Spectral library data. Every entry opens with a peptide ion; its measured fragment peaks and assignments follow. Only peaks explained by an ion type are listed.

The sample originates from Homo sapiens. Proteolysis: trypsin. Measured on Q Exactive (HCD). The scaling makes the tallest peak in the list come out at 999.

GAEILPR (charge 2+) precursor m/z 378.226
129.0666	653	b2
158.0931	161	y1-17
175.1199	884	y1
255.1465	428	y2-17
258.1092	270	b3
272.1729	999	y2
385.2575	818	y3
498.3424	990	y4
609.3752	250	y5-18
627.3857	756	y5
Match confidence: 0.99

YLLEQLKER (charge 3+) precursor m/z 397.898
136.0763	999	imm. Y
175.1198	117	y1
199.1813	166	LL-28 internal
215.1400	144	LE-28 internal
227.1762	69	LL internal
243.1347	80	LE internal
249.1606	306	a2
304.1631	79	y2
328.1985	85	y5-18^2
328.6921	119	y5-17^2
392.7203	170	y6-18^2
401.7260	111	y6^2
432.2582	142	y3
458.2682	280	y7^2
514.8111	90	y8^2
545.3434	175	y4
673.4022	244	y5
802.4457	236	y6
Match confidence: 0.99